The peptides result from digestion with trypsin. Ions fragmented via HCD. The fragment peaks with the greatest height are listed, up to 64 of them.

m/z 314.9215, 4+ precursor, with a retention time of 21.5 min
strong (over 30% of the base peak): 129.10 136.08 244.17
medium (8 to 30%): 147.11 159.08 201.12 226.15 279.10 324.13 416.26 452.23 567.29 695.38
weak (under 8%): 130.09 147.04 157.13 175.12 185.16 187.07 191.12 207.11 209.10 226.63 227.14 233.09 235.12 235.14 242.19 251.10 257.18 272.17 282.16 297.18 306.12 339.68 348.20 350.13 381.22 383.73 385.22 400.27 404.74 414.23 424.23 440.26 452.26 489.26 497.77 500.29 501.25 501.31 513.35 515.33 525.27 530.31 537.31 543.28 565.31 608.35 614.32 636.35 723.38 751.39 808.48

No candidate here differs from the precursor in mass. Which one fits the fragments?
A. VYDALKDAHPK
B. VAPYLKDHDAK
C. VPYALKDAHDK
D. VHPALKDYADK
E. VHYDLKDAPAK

Option A, VYDALKDAHPK. b and y ion matches: 12 for A, 1 for B, 1 for C, 2 for D and 1 for E.

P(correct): 0.99
Assigned peaks: 136.08 -> imm Y, 244.17 -> y2+, 129.10 -> y1-H2O+, 567.29 -> y5+, 695.38 -> y6+, 452.23 -> internal-KDAH, 324.13 -> internal-DAH, 147.11 -> y1+, 226.15 -> y2-H2O+, 279.10 -> internal-YD, 159.08 -> internal-DA-CO, 348.20 -> y6++, 452.26 -> y4+, 187.07 -> internal-DA, 497.77 -> y9++, 130.09 -> y1-NH3+, 251.10 -> internal-YD-CO, 404.74 -> y7++, 235.14 -> a2+, 350.13 -> internal-YDA, 440.26 -> y8++, 226.63 -> y4++, 209.10 -> internal-AH, 381.22 -> y3+, 339.68 -> y6-NH3++, 235.12 -> internal-HP, 227.14 -> y2-NH3+, 242.19 -> internal-LK, 191.12 -> y3++, 489.26 -> y9-NH3++